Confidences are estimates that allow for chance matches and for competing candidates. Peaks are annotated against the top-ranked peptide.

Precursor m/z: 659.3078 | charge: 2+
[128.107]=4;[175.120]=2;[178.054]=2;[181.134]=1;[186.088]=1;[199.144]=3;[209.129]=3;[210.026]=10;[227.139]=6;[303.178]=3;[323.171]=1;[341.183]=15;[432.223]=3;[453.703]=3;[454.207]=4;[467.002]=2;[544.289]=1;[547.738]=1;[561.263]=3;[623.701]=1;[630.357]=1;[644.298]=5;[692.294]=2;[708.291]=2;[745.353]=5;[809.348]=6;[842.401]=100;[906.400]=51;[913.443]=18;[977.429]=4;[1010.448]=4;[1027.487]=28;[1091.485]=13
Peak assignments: 175.12 is y1 +R, 303.18 is y2 +Q, 432.22 is y3 +E, 561.26 is y4 +E, 809.35 is y6 +TM[Oxidation], 906.40 is y7 +P, 453.70 is y7^2, 977.43 is y8 +A, 1091.49 is y9 +N, 227.14 is b2 +[Acetyl]-LA, 341.18 is b3 +N, 644.30 is y5-CH4SO, 745.35 is y6-CH4SO, 842.40 is y7-CH4SO, 913.44 is y8-CH4SO, 1027.49 is y9-CH4SO, 209.13 is b2-H2O, 323.17 is b3-H2O, 128.11 is a1, 199.14 is a2
Best match: [Acetyl]-LANAPTM[Oxidation]EEQR
Match confidence: 80%
Alternatives: something unlisted, 20%
Measured neutral mass: 1316.601 Da

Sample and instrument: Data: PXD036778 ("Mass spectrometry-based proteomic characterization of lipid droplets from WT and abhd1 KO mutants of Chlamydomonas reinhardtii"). Species of origin: Chlamydomonas reinhardtii. Sample details: material: isolated lipid droplets; treatment: nitrogen starvation; genotype: abhd1-2 knockout. The enzyme used for digestion was trypsin. Instrument for these spectra: Q Exactive HF.